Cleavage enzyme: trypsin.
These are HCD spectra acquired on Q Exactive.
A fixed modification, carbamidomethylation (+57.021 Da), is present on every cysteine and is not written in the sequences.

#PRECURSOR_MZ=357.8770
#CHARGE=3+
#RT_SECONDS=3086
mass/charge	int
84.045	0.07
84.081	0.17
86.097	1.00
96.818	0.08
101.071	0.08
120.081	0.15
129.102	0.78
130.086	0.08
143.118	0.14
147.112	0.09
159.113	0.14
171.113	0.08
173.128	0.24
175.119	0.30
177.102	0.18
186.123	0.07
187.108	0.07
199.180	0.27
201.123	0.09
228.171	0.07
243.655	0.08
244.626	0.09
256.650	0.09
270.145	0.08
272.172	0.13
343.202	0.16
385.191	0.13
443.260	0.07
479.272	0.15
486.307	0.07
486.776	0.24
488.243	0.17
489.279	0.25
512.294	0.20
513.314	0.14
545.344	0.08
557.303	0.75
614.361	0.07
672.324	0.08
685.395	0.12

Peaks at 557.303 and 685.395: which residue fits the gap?
The interval measures 128.092 and matches lysine (K), residue mass 128.095.

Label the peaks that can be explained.
175.119: y1 +R | 557.303: y5 | 685.395: y6 +K | 343.202: y6 2+ | 443.260: y8 2+ +TV | 486.776: y9 2+ +S | 187.108: b2 +VS | 270.145: b3-H2O | 159.113: a2 | 143.118: int. LG-CO | 171.113: int. LG | 173.128: int. TV-CO | 201.123: int. TV | 228.171: int. VK | 84.081: K-NH3 immonium | 86.097: L/I immonium

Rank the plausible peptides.
VSTVKPLGDR (confident)

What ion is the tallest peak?
m/z 86.097 is assigned as L/I immonium, that is, the immonium ion of leucine or isoleucine.

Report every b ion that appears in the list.
b2.

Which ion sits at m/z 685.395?
Peak m/z 685.395 -> y6: the last 6 residues (KPLGDR), charge 1+.

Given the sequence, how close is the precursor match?
Computed m/z 357.8767, giving +0.7 ppm error.